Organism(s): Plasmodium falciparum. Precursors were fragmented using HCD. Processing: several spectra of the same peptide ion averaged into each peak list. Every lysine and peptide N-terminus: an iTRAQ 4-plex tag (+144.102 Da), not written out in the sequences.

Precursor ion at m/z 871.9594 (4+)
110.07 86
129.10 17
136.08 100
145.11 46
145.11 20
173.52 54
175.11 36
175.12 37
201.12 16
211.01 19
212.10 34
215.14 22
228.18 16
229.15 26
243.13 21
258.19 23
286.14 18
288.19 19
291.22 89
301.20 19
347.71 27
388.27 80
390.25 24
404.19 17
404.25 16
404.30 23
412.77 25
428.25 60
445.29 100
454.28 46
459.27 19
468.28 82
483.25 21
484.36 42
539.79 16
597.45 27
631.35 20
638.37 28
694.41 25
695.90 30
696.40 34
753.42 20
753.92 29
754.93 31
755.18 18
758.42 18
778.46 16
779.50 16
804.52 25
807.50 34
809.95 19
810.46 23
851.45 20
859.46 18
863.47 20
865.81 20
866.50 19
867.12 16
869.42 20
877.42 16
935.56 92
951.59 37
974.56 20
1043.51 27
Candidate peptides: {"KYNIQPNM(ox)SDEEIIDYYLFSKPGK": "90%"}
PTMs: oxidation on M8
Calculated mass: 3483.8083 Da
Intensity explained: 43%
From protein: Adenosine deaminase (ADA, Q8IJA9)
Matched peaks: Imm-Y at 136.08, intact tag at 145.11, y1+ at 291.22, b3++ at 347.71, b4++ at 404.25, y3+ at 445.29, b5++ at 468.28, b3+ at 694.41, y9++ at 695.90, y9++ iso1 at 696.40, y10++ at 753.42, y10++ iso1 at 753.92, a4+ at 779.50, y5+ at 804.52, b4+ at 807.50, y11++ at 809.95, y11++ iso1 at 810.46, y12++ at 866.50, b12++ at 877.42, b5+ at 935.56, y6+ at 951.59